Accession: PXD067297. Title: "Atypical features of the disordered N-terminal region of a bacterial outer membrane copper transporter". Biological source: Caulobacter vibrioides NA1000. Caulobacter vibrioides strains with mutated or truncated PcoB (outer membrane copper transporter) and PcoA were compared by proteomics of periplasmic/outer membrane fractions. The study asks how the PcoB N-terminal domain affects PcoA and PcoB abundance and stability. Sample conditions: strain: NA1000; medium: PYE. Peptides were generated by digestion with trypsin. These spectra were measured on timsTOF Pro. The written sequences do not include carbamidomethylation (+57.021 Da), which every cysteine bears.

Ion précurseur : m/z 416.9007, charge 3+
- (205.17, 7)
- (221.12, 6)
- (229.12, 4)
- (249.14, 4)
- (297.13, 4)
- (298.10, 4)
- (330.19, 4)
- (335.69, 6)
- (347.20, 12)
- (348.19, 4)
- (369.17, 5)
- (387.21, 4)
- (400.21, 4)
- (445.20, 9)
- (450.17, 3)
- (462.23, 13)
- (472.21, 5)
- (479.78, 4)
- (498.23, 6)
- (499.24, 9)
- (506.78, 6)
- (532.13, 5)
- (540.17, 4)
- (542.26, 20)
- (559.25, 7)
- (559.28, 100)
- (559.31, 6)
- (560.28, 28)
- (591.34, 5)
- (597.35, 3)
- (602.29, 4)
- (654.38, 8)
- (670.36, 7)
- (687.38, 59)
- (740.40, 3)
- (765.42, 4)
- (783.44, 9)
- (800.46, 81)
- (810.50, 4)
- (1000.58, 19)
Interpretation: TFSIIKPDATR - 99%
PTMs: none | Elemental formula: C56H93N15O17 | Theoretical neutral mass: 1247.6874 Da | Precursor mass error: -5.7 ppm | Matched intensity: 66% | Backbone bonds with an ion: 6 of 10
Peak labels:
347.20 y3
445.20 y4-17
462.23 y4
542.26 y5-17
559.28 y5
670.36 y6-17
687.38 y6
783.44 y7-17
800.46 y7
1000.58 y9